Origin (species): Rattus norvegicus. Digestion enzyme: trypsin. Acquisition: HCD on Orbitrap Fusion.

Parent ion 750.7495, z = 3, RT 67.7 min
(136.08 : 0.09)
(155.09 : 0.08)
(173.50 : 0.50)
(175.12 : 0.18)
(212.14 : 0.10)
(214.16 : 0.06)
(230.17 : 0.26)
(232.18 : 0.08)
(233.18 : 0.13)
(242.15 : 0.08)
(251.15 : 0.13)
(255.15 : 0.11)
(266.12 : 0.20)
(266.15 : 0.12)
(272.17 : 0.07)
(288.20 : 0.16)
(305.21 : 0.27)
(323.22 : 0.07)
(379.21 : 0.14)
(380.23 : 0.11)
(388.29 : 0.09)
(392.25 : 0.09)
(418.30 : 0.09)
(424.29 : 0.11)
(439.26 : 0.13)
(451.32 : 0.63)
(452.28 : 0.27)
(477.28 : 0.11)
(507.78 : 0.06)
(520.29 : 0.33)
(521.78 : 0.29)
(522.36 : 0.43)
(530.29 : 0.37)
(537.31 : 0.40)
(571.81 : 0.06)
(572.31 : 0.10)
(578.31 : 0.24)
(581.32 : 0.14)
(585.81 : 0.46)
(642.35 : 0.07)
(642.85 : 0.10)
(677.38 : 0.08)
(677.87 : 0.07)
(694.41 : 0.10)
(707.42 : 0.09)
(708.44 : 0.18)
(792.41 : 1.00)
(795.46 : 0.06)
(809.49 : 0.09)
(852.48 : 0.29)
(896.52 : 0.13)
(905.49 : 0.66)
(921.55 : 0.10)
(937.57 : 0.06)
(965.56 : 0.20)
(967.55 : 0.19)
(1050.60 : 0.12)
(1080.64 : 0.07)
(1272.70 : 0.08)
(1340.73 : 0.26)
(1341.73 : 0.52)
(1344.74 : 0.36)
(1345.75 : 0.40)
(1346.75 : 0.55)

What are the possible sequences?
(+304.21)-SGEVDLHQLASTWAK(+304.21)
Confidence in the match: secure

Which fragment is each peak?
intact tag = 305.21; int LHQ = 379.21; b1 = 392.25; y1 = 451.32; b7(2+) = 521.78; y2 = 522.36; b3 = 578.31; b8(2+) = 585.81; b9(2+) = 642.35; b9(2+) iso1 = 642.85; b4 = 677.38; b10(2+) = 677.87; y3 = 708.44; b5 = 792.41; y4 = 809.49; y5 = 896.52; b6 = 905.49; y6 = 967.55; y7 = 1080.64; y9 = 1345.75; y9 iso1 = 1346.75